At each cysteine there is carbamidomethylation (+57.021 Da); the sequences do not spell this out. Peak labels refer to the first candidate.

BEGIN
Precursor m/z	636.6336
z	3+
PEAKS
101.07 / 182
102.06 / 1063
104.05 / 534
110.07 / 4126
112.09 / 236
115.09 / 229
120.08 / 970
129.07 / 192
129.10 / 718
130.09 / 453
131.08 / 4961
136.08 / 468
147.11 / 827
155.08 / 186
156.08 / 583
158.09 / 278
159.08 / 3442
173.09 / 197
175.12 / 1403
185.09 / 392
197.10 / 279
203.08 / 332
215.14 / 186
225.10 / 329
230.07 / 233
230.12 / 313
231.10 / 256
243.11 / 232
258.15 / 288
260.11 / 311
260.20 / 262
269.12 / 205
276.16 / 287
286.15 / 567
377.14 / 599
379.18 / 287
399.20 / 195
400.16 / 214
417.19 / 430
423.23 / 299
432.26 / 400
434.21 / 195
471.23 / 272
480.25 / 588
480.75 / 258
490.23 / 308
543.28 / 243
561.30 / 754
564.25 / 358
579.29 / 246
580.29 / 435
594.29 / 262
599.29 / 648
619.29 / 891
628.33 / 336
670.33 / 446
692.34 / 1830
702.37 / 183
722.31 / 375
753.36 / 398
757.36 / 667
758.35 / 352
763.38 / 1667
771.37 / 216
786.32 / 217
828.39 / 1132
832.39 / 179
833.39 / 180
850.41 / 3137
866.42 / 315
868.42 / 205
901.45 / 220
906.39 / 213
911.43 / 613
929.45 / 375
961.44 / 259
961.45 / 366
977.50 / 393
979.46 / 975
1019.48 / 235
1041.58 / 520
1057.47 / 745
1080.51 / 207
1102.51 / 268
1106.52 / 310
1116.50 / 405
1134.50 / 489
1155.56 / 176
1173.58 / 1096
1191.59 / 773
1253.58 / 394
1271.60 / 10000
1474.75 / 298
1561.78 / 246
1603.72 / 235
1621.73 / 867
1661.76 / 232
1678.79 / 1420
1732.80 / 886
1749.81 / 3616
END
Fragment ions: 101.07 -> internal AG-CO, 102.06 -> imm. E, 104.05 -> imm. M, 112.09 -> imm. R-NH3, 129.07 -> internal AG, 129.10 -> y1-H2O, 130.09 -> y1-NH3, 131.08 -> a2, 147.11 -> y1, 155.08 -> internal AT-H2O, 159.08 -> b2, 173.09 -> internal AT, 203.08 -> internal AM, 231.10 -> internal TE, 258.15 -> y2-H2O, 269.12 -> b4-H2O, 276.16 -> y2, 286.15 -> internal ER, 379.18 -> b8++, 417.19 -> y7-NH3++, 432.26 -> y3, 490.23 -> y8++, 561.30 -> y4, 564.25 -> b12-H2O++, 628.33 -> b7, 692.34 -> y5, 757.36 -> b8, 763.38 -> y6, 828.39 -> b9, 832.39 -> y7-H2O, 833.39 -> y7-NH3, 850.41 -> y7, 866.42 -> y16-H2O++, 901.45 -> a10, 911.43 -> b10-H2O, 929.45 -> b10, 961.45 -> y8-H2O, 979.46 -> y8, 1080.51 -> y9, 1134.50 -> y10-NH3, 1603.72 -> y14-H2O, 1661.76 -> y15-NH3, 1678.79 -> y15, 1732.80 -> y16-NH3, 1749.81 -> y16
Candidate: SAAGNRAEATESAMEREK
Probability correct: 0.99
Monoisotopic mass: 1906.8803 Da
Error: -0.7 ppm
Matched intensity: 51%
Source protein: Heterogeneous nuclear ribonucleoproteins A2/B1 (Hnrnpa2b1, A0ABK0KZ59)
Protein's organism: Rattus norvegicus
Order taken from the database: S1-A2, G4-A7

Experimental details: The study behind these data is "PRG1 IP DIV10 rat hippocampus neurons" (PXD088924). This one is from Rattus norvegicus. Sample details: material: primary hippocampal neurons, immunoprecipitate; time: 10 days in vitro. Protein digestion was performed with trypsin. Data acquired on Q Exactive HF-X. Where isotope peaks gave a fragment's charge, it was converted to its singly charged m/z.